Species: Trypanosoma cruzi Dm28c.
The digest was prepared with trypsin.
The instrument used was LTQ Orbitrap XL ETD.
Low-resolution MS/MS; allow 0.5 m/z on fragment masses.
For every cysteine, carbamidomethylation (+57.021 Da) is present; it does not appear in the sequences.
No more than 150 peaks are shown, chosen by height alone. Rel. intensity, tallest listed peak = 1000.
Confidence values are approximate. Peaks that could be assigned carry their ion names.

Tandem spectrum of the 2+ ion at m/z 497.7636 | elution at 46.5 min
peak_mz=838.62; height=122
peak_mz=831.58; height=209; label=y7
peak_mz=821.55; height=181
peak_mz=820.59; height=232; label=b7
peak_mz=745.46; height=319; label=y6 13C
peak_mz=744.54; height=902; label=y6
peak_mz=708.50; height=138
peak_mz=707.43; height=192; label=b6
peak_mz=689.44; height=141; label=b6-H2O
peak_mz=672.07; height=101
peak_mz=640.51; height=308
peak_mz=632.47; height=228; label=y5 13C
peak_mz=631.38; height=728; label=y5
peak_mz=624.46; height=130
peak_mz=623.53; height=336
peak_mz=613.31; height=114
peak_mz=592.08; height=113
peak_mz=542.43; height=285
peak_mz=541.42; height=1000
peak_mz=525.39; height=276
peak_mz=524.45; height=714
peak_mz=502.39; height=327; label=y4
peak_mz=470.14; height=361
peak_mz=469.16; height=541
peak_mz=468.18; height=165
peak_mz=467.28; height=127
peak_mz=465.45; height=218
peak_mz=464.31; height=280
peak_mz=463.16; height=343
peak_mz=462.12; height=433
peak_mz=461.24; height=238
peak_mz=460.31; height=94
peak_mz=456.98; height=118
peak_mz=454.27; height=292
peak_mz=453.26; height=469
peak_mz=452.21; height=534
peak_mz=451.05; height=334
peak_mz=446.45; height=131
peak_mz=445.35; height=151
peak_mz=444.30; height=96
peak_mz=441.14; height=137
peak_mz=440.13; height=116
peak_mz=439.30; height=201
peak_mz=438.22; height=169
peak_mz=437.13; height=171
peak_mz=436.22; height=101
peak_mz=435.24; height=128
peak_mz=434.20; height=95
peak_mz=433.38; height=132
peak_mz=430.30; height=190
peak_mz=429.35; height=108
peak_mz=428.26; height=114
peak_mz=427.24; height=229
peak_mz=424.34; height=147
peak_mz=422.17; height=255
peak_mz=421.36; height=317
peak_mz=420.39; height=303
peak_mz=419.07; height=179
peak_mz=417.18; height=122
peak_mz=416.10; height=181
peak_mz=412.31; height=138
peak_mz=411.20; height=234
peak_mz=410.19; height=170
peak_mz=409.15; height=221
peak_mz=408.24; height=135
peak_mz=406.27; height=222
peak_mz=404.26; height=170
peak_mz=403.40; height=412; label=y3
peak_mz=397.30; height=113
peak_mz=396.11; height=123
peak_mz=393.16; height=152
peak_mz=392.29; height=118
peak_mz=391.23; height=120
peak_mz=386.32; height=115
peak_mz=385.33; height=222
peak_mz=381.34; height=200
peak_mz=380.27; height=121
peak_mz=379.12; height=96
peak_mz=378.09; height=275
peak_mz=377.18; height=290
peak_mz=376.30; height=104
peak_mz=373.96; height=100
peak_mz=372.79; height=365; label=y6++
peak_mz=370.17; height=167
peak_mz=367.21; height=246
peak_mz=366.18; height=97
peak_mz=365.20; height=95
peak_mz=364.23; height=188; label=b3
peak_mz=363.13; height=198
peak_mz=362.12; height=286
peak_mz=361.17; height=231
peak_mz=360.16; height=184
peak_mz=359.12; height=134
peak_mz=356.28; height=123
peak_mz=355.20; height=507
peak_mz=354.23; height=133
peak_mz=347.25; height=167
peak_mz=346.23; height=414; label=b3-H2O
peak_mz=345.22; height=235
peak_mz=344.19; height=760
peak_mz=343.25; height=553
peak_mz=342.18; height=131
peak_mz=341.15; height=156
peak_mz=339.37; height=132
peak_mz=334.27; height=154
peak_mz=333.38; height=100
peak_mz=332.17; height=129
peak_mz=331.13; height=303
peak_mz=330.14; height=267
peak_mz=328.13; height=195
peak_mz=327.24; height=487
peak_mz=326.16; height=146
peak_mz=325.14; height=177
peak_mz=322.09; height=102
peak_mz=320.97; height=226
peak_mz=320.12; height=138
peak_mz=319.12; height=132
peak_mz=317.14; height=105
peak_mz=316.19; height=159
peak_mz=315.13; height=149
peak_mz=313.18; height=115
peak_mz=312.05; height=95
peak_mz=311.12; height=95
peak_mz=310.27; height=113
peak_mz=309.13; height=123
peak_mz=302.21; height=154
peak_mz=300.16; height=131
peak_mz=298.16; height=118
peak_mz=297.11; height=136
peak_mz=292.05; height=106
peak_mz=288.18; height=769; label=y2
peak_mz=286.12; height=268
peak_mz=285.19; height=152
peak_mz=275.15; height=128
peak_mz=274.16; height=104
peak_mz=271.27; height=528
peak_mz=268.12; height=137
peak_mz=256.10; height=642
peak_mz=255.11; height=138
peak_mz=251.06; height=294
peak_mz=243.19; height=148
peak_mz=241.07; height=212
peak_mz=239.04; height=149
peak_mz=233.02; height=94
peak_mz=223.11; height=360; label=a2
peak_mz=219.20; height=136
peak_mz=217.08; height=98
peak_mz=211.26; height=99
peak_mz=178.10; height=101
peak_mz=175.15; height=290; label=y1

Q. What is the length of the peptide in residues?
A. 8 residues long.

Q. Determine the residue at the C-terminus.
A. Arginine, written R.

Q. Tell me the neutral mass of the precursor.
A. By the relation M = (m/z − 1.00728) × 2, M is 993.513 Da.

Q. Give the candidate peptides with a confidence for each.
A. YSLEVDLR
Conf.: 0.99